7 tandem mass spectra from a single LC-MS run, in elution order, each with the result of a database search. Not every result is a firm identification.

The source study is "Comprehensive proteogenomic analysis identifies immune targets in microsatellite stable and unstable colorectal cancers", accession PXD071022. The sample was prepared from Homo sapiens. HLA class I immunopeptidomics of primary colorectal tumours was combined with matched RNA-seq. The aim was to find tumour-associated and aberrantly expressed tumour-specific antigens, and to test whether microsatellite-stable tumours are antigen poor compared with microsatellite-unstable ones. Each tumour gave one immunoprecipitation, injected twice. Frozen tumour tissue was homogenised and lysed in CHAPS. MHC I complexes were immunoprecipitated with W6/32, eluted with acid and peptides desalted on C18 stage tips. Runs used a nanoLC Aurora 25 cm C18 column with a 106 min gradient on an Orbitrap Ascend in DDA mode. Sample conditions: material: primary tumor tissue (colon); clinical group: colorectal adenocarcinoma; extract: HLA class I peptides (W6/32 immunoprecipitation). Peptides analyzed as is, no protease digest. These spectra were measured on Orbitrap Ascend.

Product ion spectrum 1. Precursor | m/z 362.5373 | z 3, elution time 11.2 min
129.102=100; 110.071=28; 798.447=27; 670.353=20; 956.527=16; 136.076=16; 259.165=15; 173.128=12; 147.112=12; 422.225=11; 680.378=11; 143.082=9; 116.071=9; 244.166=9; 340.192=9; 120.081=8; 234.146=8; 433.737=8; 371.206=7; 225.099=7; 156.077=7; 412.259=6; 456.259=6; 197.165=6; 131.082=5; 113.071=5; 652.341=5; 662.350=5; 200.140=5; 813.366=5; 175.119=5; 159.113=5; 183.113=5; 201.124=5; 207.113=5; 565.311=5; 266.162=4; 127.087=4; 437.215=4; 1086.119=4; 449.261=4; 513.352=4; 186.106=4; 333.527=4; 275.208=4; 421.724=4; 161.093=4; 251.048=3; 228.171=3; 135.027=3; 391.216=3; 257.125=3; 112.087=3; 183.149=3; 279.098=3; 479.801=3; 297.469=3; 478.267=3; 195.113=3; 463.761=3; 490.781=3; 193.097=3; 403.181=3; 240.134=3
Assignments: y1 +K 147.112, y2 +S 234.146, y3 +H 371.206, y3^2+ 186.106, y6 +GEL 670.353, y7 +K 798.447, y8^2+ +V 449.261, y9^3+ +T 333.527, y1-H2O 129.102, y6-H2O 652.341, y7-NH3^2+ 391.216, y9-H2O^2+ 490.781, a2 161.093, internal GELH 437.215, immonium H 110.071
Rank 1: STVKGELHSK
ID confidence: near certain
Mass error: +2.2 ppm
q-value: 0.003
Organism: Homo sapiens
Observed mass: 1084.590 Da
Stretches of unproven order: G5-L7

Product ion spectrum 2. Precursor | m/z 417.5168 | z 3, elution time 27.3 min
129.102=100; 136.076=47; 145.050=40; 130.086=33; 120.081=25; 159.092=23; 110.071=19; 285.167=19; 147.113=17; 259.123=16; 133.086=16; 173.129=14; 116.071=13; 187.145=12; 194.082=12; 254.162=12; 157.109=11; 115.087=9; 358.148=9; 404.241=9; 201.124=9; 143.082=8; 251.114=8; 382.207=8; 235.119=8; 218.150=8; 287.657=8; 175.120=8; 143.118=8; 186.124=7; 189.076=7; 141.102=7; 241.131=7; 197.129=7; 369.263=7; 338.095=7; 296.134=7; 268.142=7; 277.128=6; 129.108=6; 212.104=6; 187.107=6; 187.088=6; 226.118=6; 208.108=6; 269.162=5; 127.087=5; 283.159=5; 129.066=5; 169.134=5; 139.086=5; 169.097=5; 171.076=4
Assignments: none
Rank 1: unidentified
Observed mass: 1249.529 Da

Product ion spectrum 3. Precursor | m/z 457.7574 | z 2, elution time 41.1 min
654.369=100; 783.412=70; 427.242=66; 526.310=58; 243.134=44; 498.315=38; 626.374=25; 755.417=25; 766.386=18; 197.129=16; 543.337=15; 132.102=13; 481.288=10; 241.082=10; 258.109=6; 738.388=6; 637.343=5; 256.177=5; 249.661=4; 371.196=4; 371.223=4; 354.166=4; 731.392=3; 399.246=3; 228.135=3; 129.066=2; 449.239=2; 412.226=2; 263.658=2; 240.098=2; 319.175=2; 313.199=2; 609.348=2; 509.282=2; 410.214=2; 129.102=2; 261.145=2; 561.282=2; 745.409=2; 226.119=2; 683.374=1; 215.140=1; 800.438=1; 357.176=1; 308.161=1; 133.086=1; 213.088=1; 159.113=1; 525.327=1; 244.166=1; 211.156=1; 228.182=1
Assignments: y1 +L 132.102, y2 +E 261.145, b2 +RV 256.177, b3 +G 313.199, b4 +N 427.242, b5 +V 526.310, b5^2+ 263.658, b6 +Q 654.369, b7 +E 783.412, y2-H2O 243.134, y3-H2O 371.196, b4-NH3 410.214, b5-NH3 509.282, b6-NH3 637.343, b6-NH3^2+ 319.175, b7-NH3 766.386, a2 228.182, a4 399.246, a5 498.315, a6 626.374, a7 755.417, precursor-NH3^2+ 449.239, internal VQ 228.135, internal QE-H2O 240.098, internal QE 258.109, internal VQE 357.176
Rank 1: RVGNVQEL
ID confidence: very likely
Mass error: +2.3 ppm
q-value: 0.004
Organism: Homo sapiens
Observed mass: 913.500 Da
Stretches of unproven order: R1-V2

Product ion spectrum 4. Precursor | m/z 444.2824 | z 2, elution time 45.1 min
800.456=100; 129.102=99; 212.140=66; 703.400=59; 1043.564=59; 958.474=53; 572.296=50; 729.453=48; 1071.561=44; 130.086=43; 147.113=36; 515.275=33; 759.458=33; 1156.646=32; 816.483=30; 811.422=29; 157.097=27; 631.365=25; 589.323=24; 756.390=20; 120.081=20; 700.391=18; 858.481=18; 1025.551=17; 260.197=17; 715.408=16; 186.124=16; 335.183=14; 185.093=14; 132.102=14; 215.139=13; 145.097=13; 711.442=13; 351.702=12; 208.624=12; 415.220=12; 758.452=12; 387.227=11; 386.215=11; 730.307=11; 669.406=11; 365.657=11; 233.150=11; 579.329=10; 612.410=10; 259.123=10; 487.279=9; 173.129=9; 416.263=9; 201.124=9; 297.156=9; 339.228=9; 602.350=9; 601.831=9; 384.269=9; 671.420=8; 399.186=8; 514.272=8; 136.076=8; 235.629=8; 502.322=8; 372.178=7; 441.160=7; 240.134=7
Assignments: none
Rank 1: unidentified
Observed mass: 886.550 Da

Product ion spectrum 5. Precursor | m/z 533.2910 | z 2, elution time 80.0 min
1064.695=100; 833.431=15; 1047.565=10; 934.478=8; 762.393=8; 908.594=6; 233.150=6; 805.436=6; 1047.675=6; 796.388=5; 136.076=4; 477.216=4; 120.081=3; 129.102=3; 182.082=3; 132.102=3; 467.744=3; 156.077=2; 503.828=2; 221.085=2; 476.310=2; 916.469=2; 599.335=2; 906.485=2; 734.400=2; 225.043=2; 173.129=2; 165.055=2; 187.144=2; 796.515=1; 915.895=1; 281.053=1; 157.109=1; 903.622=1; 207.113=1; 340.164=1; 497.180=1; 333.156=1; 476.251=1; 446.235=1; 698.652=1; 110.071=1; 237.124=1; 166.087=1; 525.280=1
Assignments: y1 +L 132.102, y2 +T 233.150, b5 599.335, b6 +Y 762.393, b7 +A 833.431, b8 +T 934.478, b8^2+ 467.744, b8-H2O 916.469, a6 734.400, a7 805.436, a8 906.485, immonium F 120.081, immonium Y 136.076
Rank 1: RPPFTYATL
ID confidence: very likely
Mass error: +1.8 ppm
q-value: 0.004
Observed mass: 1064.567 Da
Stretches of unproven order: R1-T5

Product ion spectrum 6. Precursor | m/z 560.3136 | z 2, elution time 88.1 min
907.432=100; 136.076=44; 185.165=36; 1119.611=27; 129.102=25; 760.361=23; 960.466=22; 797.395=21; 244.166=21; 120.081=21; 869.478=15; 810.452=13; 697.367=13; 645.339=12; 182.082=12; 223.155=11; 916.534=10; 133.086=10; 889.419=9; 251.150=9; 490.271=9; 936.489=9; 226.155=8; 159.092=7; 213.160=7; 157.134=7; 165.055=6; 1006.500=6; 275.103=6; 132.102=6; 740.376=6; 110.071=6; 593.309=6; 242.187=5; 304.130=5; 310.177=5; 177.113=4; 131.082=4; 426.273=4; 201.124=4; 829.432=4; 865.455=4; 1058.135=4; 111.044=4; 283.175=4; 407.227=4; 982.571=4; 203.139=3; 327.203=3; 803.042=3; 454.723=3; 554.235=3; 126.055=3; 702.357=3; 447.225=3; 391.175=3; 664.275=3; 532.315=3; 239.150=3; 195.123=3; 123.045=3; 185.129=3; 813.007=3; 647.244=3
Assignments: y1 +Y 182.082, y2 +K 310.177, y7 869.478, y8 +I 982.571, b2 +HI 251.150, b6 697.367, b7 +L 810.452, a2 223.155, internal LGFE 447.225, immonium H 110.071, immonium F 120.081, immonium Y 136.076
Rank 1: HILGFELKY
ID confidence: very likely
Mass error: +0.2 ppm
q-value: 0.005
Organism: Homo sapiens
Observed mass: 1118.613 Da
Stretches of unproven order: L3-E6
Likely also present: GTYGFWYPK (2+), giving y2 244.166, y3 407.227, y4 593.309, y5 740.376, y6 797.395, y7 960.466

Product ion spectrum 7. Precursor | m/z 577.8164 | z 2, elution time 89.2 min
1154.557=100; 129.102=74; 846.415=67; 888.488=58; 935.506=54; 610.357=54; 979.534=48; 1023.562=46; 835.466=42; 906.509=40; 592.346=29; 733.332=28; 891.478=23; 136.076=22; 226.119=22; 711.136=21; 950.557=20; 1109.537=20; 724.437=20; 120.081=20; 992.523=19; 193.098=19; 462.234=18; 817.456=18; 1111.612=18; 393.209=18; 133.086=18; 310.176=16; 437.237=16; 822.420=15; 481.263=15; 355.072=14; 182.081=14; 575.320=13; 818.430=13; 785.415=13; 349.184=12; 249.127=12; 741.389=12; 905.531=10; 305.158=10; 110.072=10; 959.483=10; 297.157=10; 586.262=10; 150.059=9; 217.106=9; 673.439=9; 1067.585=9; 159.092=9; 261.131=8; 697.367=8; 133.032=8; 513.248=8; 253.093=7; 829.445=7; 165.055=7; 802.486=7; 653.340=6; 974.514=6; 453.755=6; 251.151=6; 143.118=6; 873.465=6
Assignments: y1 +M 150.059, y2 +V 249.127, b2 +QP 226.119, b6 610.357, b8 +PQ 835.466, b9 +A 906.509, b6-H2O 592.346, b8-H2O 817.456, b9-H2O 888.488, internal PQA 297.157
Rank 1: QPLGTLPQAVM
ID confidence: very likely
Mass error: +1.5 ppm
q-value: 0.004
Organism: Homo sapiens
Observed mass: 1153.618 Da
Stretches of unproven order: Q1-P2, L3-L6, P7-Q8
Likely also present: GYLHDFLKY (2+), giving y1 182.081, y2 310.176, b5 586.262, b6 733.332, y6 822.420, b7 846.415, y7 935.506, b8 974.514